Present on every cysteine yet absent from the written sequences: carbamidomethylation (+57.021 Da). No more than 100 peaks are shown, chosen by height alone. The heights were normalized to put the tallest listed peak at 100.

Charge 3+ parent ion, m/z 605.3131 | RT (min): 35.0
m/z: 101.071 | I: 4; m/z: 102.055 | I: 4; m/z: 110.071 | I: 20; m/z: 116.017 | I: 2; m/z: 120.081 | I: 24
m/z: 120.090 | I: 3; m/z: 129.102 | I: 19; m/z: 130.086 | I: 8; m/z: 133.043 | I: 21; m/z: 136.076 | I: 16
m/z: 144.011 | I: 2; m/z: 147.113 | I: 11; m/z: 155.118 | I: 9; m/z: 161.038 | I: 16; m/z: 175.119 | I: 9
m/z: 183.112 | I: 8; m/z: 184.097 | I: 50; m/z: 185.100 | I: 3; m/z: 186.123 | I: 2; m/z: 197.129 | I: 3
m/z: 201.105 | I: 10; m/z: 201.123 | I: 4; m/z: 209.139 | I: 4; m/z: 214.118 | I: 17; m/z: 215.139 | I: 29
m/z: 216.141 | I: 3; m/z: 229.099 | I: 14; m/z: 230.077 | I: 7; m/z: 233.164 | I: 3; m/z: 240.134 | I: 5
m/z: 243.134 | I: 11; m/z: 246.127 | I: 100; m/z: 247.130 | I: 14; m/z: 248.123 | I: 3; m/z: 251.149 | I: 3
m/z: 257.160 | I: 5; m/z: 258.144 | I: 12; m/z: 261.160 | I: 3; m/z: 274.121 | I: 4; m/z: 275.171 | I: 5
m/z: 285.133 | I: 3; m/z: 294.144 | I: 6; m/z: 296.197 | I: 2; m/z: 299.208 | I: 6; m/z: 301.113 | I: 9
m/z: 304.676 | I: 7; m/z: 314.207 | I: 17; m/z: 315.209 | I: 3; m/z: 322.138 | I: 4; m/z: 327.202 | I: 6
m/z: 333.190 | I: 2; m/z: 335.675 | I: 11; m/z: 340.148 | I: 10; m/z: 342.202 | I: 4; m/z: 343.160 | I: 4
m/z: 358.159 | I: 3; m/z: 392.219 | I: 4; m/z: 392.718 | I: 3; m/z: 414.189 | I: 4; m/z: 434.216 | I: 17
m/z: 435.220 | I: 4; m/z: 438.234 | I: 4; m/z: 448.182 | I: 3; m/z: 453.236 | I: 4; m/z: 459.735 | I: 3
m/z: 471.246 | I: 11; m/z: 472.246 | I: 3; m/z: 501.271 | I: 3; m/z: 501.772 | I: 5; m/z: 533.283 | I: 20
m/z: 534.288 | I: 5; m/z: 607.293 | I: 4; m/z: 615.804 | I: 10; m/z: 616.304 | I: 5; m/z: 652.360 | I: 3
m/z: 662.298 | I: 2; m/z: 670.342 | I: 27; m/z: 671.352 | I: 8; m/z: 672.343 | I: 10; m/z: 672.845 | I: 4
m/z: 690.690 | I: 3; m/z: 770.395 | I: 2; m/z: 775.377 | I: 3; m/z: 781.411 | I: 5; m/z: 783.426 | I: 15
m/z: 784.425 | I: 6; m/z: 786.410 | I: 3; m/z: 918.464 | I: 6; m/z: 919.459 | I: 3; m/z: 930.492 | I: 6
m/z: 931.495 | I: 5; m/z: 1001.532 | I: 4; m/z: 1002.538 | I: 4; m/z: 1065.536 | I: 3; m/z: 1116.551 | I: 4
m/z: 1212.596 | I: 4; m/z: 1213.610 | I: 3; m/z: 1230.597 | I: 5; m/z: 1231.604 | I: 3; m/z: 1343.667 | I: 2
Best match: LEK[Succinyl]INDAFLHVMQR (confidence 0.99)
Mods: succinylation on K3
Chemical formula: C80H128N22O24S
Theoretical neutral mass: 1812.9193 Da
Mass error: -1.0 ppm
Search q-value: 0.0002
Protein: Quinone oxidoreductase-like protein 2 (Cryzl2, Q3UNZ8)
Organism: Mus musculus
Order not shown by the fragments: L1-E2, M12-Q13
Ions assigned: 215.139 a2, 670.342 y5, 120.081 imm. F, 533.283 y4, 110.071 imm. H, 434.216 y3, 783.426 y6, 471.246 b3, 243.134 b2, 335.675 y5²⁺, 615.804 y10²⁺, 672.343 y11²⁺, 175.119 y1, 301.113 internal NDA, 930.492 y7, 784.425 y6 iso1, 1230.597 y10, 616.304 y10²⁺ iso1, 534.288 y4 iso1, 931.495 y7 iso1, 102.055 imm. E, 435.220 y3 iso1, 1116.551 y9, 1001.532 y8, 101.071 imm. Q, 672.845 y11²⁺ iso1, 607.293 y10-NH3²⁺, 392.219 y6²⁺, 343.160 internal IND, 453.236 b3-H2O, 1212.596 y10-H2O, 1002.538 y8 iso1, 216.141 a2 iso1, 1231.604 y10 iso1, 472.246 b3 iso1, 392.718 y6²⁺ iso1, 501.271 y8²⁺, 448.182 internal NDAF, 786.410 y12²⁺, 1343.667 y11

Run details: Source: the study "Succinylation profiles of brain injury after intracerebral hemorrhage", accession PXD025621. Source organism: Mus musculus. Sample details: strain: C57BL/6; material: brain tissue; treatment: sham (saline injection); time: 3 days after surgery; extract: succinyllysine-enriched peptides. Protease for the digest: trypsin. Fragmentation: HCD; instrument: Q Exactive HF.